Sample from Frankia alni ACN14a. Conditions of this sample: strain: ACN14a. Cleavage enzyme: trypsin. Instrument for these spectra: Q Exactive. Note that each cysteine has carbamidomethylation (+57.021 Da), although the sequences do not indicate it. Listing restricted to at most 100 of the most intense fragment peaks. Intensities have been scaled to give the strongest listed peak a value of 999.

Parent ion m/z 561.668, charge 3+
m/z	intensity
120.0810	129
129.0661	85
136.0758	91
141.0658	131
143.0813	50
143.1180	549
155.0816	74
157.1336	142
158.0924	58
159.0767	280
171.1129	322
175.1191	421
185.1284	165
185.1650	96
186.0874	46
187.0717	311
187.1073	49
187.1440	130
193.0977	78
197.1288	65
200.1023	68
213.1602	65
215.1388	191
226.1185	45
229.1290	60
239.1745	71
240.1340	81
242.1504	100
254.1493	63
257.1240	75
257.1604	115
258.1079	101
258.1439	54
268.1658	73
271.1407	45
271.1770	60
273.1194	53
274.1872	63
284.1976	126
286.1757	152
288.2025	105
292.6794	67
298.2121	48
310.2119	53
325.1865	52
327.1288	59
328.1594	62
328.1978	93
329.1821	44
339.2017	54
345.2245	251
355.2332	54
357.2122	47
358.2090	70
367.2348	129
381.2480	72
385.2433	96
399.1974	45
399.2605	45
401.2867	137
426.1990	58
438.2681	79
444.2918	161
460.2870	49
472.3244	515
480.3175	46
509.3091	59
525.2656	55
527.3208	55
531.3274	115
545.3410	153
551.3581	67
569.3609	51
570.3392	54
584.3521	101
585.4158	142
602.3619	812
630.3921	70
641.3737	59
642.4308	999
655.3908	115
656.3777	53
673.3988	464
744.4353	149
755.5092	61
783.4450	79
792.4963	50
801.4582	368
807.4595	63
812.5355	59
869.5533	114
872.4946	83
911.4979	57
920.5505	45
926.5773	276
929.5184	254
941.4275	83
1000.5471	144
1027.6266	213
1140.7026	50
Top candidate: GEASVVLTGGGIGIALLR [90%]
Formula: C74H131N21O23
Calculated mass: 1681.9727 Da
Share of listed intensity explained: 36%
Source protein: 6-phosphogluconolactonase (devB, Q0RH15)
Location: 36-53
Precursor neutral mass: 1681.982 Da
Peak identities:
mz,ion
642.4308,y6
472.3244,y4
175.1191,y1
187.0717,b2
159.0767,a2
926.5773,y10
1027.6266,y11
286.1757,int(SVV)
401.2867,y3
869.5533,y9
288.2025,y2
258.1079,b3
242.1504,int(GIA)
240.1340,int(ASV-H2O)
268.1658,int(SVV-H2O)
755.5092,y7
271.1770,y2-NH3
327.1288,b4-H2O
812.5355,y8
426.1990,b5-H2O
158.0924,y1-NH3
525.2656,b6-H2O
355.2332,int(IGIA)
258.1439,int(ASV)
273.1194,int(TGGG)
1140.7026,y12
298.2121,int(IAL)
357.2122,int(ASVV)
399.2605,int(SVVL)
329.1821,int(LTGG)
Likely co-fragmented peptide: GLLTLALAGAGAAGTVAVR (3+), giving b2 171.1129, y2 274.1872, b3 284.1976, y3 345.2245, b4 385.2433, y4 444.2918, y5 545.3410, y6 602.3619, y7 673.3988, y8 744.4353, y9 801.4582, y10 872.4946, y11 929.5184, y12 1000.5471